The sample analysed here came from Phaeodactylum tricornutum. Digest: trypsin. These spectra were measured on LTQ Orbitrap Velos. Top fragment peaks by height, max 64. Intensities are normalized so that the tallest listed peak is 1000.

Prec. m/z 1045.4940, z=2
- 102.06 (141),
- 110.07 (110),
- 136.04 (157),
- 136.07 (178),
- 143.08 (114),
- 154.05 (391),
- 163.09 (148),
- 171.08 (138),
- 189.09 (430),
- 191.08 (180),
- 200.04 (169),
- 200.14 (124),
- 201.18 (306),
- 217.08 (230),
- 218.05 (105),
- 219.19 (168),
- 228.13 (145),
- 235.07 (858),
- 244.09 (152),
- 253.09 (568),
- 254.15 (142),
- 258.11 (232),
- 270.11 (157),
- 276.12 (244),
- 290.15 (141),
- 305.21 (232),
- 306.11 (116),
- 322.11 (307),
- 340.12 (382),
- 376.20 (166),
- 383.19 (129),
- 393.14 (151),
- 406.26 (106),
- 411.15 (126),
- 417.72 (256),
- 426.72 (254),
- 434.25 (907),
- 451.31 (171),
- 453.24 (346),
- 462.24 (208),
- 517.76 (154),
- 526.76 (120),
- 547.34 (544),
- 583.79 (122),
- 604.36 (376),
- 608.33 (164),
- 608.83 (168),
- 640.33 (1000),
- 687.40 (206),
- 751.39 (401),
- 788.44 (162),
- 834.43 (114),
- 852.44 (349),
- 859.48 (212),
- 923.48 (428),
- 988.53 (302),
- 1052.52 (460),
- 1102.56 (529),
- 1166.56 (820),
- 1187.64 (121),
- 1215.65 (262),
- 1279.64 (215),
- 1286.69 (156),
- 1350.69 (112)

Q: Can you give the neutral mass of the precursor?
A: Mass (neutral) 2088.973 Da, computed as (m/z − 1.00728) × 2.

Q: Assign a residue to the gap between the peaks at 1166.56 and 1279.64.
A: The residue matching the gap of 113.08 is leucine or isoleucine (L/I), residue mass 113.08.

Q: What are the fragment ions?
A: 253.09 = y2 +M(+15.99)S, 340.12 = y3 +S, 411.15 = y4 +A, 434.25 = b1 +(+304.21)-E, 547.34 = b2 +L, 604.36 = b3 +G, 751.39 = b4 +M(+15.99), 852.44 = b5 +T, 923.48 = b6 +A, 1052.52 = b7 +E, 1166.56 = b8 +N, 1279.64 = b9 +L, 1350.69 = b10 +A, 189.09 = y2-CH4SO, 235.07 = y2-H2O, 276.12 = y3-CH4SO, 322.11 = y3-H2O, 393.14 = y4-H2O, 687.40 = b4-CH4SO, 788.44 = b5-CH4SO, 834.43 = b5-H2O, 859.48 = b6-CH4SO, 988.53 = b7-CH4SO, 1102.56 = b8-CH4SO, 1215.65 = b9-CH4SO, 1286.69 = b10-CH4SO, 406.26 = a1, 200.14 = int(NL-CO), 217.08 = int(SE), 228.13 = int(NL), 244.09 = int(EN), 306.11 = int(GM(+15.99)T), 102.06 = imm(E), 305.21 = tag ion

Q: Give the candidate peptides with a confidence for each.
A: (+304.21)-ELGM(+15.99)TAENLASEIASM(+15.99)S [99%]